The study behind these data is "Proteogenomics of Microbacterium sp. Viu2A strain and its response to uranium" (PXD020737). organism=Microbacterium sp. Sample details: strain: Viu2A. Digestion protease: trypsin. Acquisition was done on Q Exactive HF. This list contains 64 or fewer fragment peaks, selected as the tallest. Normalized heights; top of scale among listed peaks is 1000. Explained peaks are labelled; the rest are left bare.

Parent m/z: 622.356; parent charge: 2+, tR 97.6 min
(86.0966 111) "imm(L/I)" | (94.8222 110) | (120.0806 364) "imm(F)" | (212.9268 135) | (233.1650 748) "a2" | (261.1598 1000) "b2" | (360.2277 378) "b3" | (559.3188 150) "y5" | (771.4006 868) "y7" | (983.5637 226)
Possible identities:
- FLVLPDGDVLR | 90%
PTMs: none
Chemical formula: C58H94N14O16
Calculated mass: 1242.6972 Da
Bonds covered: 4 of 10
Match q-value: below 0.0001